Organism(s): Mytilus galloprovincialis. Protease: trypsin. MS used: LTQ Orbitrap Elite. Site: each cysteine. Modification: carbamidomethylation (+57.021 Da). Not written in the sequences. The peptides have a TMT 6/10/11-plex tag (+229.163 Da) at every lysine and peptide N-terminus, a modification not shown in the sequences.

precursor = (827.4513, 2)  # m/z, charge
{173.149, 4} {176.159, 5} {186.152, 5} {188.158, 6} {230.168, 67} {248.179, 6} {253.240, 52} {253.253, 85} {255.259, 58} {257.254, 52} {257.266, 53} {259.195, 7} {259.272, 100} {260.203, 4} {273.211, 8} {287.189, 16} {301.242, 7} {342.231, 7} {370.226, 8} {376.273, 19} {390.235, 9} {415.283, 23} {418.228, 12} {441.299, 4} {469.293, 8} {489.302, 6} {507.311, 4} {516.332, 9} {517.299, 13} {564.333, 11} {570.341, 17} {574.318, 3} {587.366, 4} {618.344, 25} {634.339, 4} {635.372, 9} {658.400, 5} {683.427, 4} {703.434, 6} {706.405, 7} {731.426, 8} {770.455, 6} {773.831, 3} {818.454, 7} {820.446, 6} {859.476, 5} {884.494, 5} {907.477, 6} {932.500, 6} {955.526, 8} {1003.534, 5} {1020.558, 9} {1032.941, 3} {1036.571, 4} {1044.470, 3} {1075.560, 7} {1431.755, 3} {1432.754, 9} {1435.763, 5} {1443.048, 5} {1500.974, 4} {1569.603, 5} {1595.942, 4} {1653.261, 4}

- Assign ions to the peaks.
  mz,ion
376.273,y1 +K
1036.571,y8
287.189,b1 +G
418.228,b2 +M
517.299,b3 +V
618.344,b4 +T
731.426,b5 +I
818.454,b6 +S
932.500,b7 +N
1003.534,b8 +A
516.332,y3-CH4SO
587.366,y4-CH4SO
634.339,y4-NH3
658.400,y5-CH4SO
859.476,y7-CH4SO
259.195,a1
390.235,a2
489.302,a3
703.434,a5
230.168,cleaved tag

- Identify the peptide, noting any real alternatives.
  GMVTISNAAGM(ox)K (90%); GM(ox)VTISNAAGMK (10%)
The site of the modification is ambiguous.

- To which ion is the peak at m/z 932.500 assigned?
  m/z 932.500 corresponds to b7, i.e. the first 7 residues (GMVTISN), charge 1+.